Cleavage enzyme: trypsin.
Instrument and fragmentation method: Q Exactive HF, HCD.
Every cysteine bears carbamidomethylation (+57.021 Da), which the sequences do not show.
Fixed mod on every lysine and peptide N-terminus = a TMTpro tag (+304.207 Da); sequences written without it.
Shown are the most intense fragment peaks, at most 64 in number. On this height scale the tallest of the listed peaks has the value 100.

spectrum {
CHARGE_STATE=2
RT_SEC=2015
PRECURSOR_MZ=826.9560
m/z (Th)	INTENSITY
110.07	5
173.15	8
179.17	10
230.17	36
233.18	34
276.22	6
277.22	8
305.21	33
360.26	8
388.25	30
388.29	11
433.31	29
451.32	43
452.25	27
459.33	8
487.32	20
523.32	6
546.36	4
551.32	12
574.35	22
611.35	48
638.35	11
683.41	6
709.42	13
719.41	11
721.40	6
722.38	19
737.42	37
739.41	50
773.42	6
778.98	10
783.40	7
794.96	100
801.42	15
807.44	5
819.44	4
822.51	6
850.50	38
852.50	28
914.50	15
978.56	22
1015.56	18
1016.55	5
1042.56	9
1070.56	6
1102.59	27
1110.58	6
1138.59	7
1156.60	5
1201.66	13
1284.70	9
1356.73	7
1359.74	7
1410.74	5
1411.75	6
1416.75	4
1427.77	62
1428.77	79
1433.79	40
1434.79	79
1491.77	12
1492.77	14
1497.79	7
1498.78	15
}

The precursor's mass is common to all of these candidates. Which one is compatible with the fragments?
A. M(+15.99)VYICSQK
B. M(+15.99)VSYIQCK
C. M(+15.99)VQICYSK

Answer: B (M(+15.99)VSYIQCK). For the b and y ions, the match counts are 5 for A, 13 for B and 5 for C.

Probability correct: 0.99
Marked peaks: 305.21 [cleaved tag] | 433.31 [y1-H2O] | 451.32 [y1] | 452.25 [b1] | 487.32 [b2-CH4SO] | 523.32 [a2] | 551.32 [b2] | 574.35 [b3-CH4SO] | 611.35 [y2] | 638.35 [b3] | 721.40 [y3-H2O] | 722.38 [y3-NH3] | 737.42 [b4-CH4SO] | 739.41 [y3] | 773.42 [a4] | 783.40 [b4-H2O] | 794.96 [p-CH4SO^2] | 801.42 [b4] | 850.50 [b5-CH4SO] | 852.50 [y4] | 914.50 [b5] | 978.56 [b6-CH4SO] | 1015.56 [y5] | 1042.56 [b6] | 1102.59 [y6] | 1138.59 [b7-CH4SO] | 1201.66 [y7]